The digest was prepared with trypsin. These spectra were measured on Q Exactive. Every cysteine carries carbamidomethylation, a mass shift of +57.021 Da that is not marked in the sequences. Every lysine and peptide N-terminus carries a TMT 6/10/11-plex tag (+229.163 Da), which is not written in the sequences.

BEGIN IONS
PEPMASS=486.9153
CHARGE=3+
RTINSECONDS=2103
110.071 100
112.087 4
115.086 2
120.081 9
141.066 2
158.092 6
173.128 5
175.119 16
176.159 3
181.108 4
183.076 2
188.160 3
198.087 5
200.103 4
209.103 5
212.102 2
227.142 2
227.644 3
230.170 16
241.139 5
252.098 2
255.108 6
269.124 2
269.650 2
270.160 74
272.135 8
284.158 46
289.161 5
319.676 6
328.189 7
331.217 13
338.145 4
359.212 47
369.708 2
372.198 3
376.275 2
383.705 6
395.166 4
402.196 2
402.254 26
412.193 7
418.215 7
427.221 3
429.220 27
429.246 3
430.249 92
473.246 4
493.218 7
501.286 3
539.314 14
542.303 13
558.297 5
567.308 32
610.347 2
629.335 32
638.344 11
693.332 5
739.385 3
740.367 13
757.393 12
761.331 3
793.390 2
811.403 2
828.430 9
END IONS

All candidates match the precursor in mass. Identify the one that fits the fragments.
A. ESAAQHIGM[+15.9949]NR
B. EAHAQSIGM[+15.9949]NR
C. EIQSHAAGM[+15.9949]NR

Candidate B. For the b and y ions, the match counts are 5 for A, 12 for B and 4 for C.

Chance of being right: 99%
What each peak is: 110.071: immonium H, 112.087: immonium R-17, 158.092: y1-17, 175.119: y1, 181.108: AH-28 internal, 200.103: AQ internal, 209.103: AH internal, 230.170: whole tag, 272.135: y2-17, 284.158: b3^2+, 289.161: y2, 319.676: b4^2+, 331.217: a1, 359.212: b1, 372.198: y3-64, 383.705: b5^2+, 402.196: y7-18^2+, 402.254: a2, 418.215: b6-18^2+, 427.221: b6^2+, 429.220: y4-64, 430.249: b2, 493.218: y4, 539.314: a3, 542.303: y5-64, 567.308: b3, 610.347: a4, 629.335: y6-64, 638.344: b4, 693.332: y6, 757.393: y7-64, 828.430: y8-64